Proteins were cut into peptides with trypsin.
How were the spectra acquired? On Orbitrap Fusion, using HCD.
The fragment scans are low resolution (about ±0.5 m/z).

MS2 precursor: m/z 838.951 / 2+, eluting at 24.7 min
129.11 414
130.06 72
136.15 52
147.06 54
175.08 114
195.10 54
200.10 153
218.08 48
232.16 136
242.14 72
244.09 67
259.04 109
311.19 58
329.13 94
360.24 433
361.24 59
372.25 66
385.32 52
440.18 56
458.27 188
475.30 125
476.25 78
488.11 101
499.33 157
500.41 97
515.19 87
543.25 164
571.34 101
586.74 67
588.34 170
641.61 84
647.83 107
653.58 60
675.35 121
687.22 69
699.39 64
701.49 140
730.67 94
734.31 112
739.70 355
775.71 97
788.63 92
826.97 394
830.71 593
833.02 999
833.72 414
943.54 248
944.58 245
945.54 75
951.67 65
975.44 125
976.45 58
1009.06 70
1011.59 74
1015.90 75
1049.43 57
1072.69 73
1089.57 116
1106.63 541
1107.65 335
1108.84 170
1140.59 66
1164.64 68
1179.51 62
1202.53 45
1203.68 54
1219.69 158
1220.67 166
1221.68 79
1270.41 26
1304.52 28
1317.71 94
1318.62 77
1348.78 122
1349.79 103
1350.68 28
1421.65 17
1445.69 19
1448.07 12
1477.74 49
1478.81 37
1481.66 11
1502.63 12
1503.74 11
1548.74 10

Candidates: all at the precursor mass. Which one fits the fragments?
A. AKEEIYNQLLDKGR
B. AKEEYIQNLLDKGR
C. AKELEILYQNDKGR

A, AKEEIYNQLLDKGR. The number of matched b and y ions is 24 for A, 22 for B and 16 for C.

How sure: 0.99
Interpreted peaks: 136.15 -> immonium Y, 175.08 -> y1, 200.10 -> b2, 232.16 -> y2, 311.19 -> b3-H2O, 329.13 -> b3, 360.24 -> y3, 361.24 -> y3 13C, 440.18 -> b4-H2O, 458.27 -> b4, 475.30 -> y4, 543.25 -> a5, 571.34 -> b5, 588.34 -> y5, 675.35 -> y11²⁺, 701.49 -> y6, 734.31 -> b6, 739.70 -> y12²⁺, 943.54 -> y8, 976.45 -> b8, 1072.69 -> b9-NH3, 1089.57 -> b9, 1106.63 -> y9, 1107.65 -> y9 13C, 1219.69 -> y10, 1317.71 -> b11, 1318.62 -> b11 13C, 1348.78 -> y11, 1349.79 -> y11 13C, 1445.69 -> b12, 1477.74 -> y12, 1478.81 -> y12 13C